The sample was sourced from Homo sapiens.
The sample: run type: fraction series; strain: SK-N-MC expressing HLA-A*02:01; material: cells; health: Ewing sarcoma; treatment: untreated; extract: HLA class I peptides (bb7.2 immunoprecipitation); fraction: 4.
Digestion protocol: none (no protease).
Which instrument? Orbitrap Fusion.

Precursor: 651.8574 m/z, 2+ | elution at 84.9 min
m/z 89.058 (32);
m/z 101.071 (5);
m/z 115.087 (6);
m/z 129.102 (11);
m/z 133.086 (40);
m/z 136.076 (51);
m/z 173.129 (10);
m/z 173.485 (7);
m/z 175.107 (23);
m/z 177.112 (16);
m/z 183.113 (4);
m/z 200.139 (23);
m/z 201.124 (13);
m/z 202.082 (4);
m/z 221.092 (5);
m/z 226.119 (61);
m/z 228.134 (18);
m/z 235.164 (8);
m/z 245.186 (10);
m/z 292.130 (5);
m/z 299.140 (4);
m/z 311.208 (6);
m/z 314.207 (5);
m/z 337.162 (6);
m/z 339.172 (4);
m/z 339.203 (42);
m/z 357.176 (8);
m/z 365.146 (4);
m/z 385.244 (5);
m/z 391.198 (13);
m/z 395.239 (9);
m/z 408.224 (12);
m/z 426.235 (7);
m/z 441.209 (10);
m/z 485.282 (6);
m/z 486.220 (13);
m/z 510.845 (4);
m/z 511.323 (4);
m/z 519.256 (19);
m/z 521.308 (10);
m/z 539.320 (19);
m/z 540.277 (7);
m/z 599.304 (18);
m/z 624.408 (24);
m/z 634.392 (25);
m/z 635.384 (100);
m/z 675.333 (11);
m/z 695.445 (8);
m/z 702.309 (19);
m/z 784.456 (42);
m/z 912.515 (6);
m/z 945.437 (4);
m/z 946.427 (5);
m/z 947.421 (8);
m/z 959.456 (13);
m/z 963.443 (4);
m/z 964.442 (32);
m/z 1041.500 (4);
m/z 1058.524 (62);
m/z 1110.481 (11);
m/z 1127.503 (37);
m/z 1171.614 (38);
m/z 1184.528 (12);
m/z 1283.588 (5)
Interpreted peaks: 245.186: y2 +LL | 784.456: y8 | 912.515: y9 +Q | 228.134: b2 +NL | 391.198: b3 +Y | 519.256: b4 +Q | 959.456: b9 | 1058.524: b10 +V | 1171.614: b11 +L | 1041.500: b10-NH3 | 200.139: a2 | 441.209: int(PTGGQ) | 540.277: int(PTGGQV) | 101.071: imm Q | 136.076: imm Y
Call: NLYQPTGGQVLL 0.99
Theoretical neutral mass: 1301.6980 Da | Error: +1.8 ppm | Bond coverage: 6 of 11 | From protein: Antigen peptide transporter 2 (TAP2, Q03519) | Position in protein: 518-529 | Neutral mass: 1301.700 Da | Stretches of unproven order: N1-L2, P5-Q9
Further peaks fit a co-eluting peptide: NLEEISNYYGV (2+, m/z 650.81): 175.107: y2 | 357.176: b3 | 486.220: b4 | 599.304: b5 | 702.309: y6 | 963.443: b8